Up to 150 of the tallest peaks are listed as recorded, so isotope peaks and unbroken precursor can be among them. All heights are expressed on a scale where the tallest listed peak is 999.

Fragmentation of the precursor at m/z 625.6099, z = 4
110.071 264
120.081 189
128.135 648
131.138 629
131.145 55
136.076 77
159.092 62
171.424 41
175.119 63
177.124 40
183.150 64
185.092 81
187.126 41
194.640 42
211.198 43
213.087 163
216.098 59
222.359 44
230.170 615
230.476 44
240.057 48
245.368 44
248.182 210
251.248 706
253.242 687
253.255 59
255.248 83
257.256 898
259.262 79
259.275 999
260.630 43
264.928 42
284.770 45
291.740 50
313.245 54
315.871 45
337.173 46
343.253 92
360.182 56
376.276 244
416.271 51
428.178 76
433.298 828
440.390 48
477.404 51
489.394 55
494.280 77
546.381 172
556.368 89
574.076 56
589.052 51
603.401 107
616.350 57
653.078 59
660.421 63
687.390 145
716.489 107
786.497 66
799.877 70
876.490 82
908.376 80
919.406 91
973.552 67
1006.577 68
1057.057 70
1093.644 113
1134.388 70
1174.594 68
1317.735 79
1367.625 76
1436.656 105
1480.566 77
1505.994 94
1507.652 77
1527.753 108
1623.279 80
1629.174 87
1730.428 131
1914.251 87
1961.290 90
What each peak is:
433.30	y2
128.14	reporter
131.14	reporter
230.17	tag ion
110.07	Imm-H
376.28	y1
546.38	y3
876.49	y6
136.08	Imm-Y
494.28	b2
973.55	y7
660.42	y4
131.15	reporter
416.27	y2-17
Candidate: (tmt)-YTHK(tmt)NDVPIPDTNIGK(tmt) 90%
PTMs: a TMT 6/10/11-plex tag on the N-terminus, a TMT 6/10/11-plex tag on K4 and a TMT 6/10/11-plex tag on K16; Chemical formula: C104[13C]12H186N25[15N]3O32; Precursor error: +0.1 ppm; Cleavages seen: 7 of 15; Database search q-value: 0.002; Species: Mytilus galloprovincialis; Neutral mass: 2498.410 Da; Order not shown by the fragments: Y1-T2, H3-I9, D11-T12

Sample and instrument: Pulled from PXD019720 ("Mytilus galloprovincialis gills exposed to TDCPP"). This one is from Mytilus galloprovincialis. Sample details: run type: fraction series; material: gills; mixed conditions: control, solvent control (acetone) and TDCPP 10 µg/L at 7 and 28 days; extract: high pH reversed-phase peptide fraction; fraction: fraction 6. The digestion used trypsin. Acquired on LTQ Orbitrap Elite.